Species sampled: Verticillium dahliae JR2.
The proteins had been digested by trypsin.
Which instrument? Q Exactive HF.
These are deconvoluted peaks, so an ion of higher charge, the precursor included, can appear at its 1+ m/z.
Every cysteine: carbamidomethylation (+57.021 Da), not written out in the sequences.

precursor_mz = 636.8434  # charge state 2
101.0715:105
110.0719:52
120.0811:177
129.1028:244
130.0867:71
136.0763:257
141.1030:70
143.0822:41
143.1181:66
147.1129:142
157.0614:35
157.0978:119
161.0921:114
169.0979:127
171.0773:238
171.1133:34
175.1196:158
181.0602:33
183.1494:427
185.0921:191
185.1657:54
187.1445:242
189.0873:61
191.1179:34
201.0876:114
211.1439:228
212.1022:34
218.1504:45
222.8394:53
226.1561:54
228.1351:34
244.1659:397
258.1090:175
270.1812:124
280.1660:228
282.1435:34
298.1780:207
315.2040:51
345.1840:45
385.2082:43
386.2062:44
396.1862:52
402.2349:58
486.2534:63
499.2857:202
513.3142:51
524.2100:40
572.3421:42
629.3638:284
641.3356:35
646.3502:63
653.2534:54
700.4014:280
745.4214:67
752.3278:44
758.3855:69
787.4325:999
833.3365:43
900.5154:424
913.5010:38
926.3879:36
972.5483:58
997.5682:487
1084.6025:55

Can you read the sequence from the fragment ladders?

The precursor appears at m/z 636.8434 with charge 2+; its neutral mass is 1271.672 Da.

y series, reading in from the C-terminus, initial value water plus a proton (19.018):
y1 147.1129: +128.0951 = K
y2 244.1659: +97.0530 = P
y3 315.2040: +71.0381 = A
y4 402.2349: +87.0309 = S
y6 572.3421: +170.1072 = a gap, perhaps A + V, or G + L/I
y7 629.3638: +57.0217 = G
y8 700.4014: +71.0376 = A
y9 787.4325: +87.0311 = S
y10 900.5154: +113.0829 = L/I
y11 997.5682: +97.0528 = P
y12 1084.6025: +87.0343 = S
Last y ion to MH+: 188.08 = a gap, perhaps G + M, or S + T

Reading the b ions from the N-terminus, with a proton (1.007) as the start:
b2 189.0873: +188.0800 = a gap, perhaps G + M, or S + T
b ion 486.2534: +297.1661 = unidentified residues

Putting the steps together: <gap 188.0800>SPLSAG<gap 170.1072>SAPK. This is not a full sequence. Read L as L or I.

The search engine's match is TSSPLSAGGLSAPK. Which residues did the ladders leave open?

TS weighs 188.080, for the gap of 188.0800.
GL weighs 170.106, for the gap of 170.1072.
Its calculated mass is 1271.672 Da, and the precursor gives 1271.672.

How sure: 99%
Fragment annotation: 129.1028 y1-H2O, 130.0867 y1-NH3, 141.1030 internal AP-CO, 143.1181 internal GL-CO, 147.1129 y1, 157.0978 internal SP-CO, 161.0921 a2, 169.0979 internal AP, 171.0773 b2-H2O, 171.1133 internal GL, 183.1494 internal PL-CO, 185.0921 internal SP, 189.0873 b2, 211.1439 internal PL, 226.1561 y2-H2O, 228.1351 internal GGL, 244.1659 y2, 258.1090 b3-H2O, 298.1780 y3-NH3, 315.2040 y3, 385.2082 y4-NH3, 402.2349 y4, 486.2534 b5, 499.2857 y11^2, 572.3421 y6, 629.3638 y7, 700.4014 y8, 787.4325 y9, 900.5154 y10, 997.5682 y11, 1084.6025 y12